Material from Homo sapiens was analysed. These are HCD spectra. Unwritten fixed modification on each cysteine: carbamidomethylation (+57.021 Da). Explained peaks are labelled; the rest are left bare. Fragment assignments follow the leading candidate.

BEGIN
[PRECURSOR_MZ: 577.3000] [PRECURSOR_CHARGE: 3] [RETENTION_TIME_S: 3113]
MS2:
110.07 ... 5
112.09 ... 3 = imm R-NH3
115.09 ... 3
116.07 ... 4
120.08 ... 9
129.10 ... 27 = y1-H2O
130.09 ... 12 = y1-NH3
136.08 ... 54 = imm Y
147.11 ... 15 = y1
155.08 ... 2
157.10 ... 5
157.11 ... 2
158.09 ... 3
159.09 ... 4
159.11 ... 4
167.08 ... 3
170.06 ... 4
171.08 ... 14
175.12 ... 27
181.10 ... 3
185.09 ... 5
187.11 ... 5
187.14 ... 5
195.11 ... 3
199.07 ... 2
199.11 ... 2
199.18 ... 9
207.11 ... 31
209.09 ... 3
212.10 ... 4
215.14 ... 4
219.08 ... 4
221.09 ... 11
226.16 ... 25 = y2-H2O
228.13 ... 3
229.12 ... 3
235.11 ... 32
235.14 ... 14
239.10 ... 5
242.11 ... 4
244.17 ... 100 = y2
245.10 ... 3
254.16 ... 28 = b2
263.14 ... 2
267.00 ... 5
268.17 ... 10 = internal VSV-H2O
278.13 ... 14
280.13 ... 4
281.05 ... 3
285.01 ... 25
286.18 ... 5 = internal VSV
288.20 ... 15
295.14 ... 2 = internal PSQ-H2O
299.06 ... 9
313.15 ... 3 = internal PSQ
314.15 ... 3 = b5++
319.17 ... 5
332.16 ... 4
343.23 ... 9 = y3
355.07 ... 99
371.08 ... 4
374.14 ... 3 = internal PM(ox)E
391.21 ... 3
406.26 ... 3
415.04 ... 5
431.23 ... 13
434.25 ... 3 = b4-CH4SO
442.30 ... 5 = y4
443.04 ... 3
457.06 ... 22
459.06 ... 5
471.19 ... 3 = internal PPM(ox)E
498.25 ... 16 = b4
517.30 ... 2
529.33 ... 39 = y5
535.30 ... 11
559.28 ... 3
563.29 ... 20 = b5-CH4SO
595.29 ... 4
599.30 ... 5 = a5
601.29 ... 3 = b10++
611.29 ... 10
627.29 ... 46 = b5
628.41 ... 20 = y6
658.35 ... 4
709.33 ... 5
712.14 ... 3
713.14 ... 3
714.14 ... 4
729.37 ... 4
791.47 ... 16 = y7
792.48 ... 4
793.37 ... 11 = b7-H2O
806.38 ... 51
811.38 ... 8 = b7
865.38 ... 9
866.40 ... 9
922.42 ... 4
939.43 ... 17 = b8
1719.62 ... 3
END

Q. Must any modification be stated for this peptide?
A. Yes. To report: oxidation on M4.

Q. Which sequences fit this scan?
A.
1. RPPM(ox)EPSQYVSVVPK [0.90]

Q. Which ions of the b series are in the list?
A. b2, b4, b5, b7, b8 and b10.

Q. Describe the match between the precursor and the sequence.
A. The calculated m/z comes out at 577.3029, for an error of -5.0 ppm.

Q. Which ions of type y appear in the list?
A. y1, y2, y3, y4, y5, y6 and y7.

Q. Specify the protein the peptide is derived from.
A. Procollagen galactosyltransferase 2 (COLGALT2, Q8IYK4), residues 320 to 334.